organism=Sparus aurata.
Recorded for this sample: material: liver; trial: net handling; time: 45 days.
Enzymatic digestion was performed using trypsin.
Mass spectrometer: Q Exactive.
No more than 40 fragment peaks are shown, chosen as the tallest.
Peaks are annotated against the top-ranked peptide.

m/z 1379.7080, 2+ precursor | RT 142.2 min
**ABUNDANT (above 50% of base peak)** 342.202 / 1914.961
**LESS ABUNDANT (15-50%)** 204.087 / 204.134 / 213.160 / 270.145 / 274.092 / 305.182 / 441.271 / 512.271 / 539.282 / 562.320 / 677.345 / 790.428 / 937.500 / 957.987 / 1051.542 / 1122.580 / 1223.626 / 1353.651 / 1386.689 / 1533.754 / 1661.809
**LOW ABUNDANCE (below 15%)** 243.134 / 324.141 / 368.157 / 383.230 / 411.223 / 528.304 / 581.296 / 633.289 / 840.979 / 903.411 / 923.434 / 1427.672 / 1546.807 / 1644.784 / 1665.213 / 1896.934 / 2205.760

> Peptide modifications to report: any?
No, there is none to report.

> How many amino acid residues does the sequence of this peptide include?
It contains 26 residues.

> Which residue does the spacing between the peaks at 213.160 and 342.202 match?
The step is 129.042; glutamate (E) has residue mass 129.043 and matches it.

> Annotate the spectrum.
204.134: y2; 305.182: y3; 562.320: y6; 677.345: y7; 790.428: y8; 937.500: y9; 1051.542: y10; 1122.580: y11; 1223.626: y12; 1386.689: y13; 1533.754: y14; 1661.809: y15; 1914.961: y18; 957.987: y18 2+; 213.160: b2; 342.202: b3; 441.271: b4; 528.304: b5; 1644.784: y15-NH3; 1896.934: y18-H2O; 243.134: internal-LE

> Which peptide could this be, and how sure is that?
#1 VLEVSTSQPGVQFYTANFLDGSITGK 90%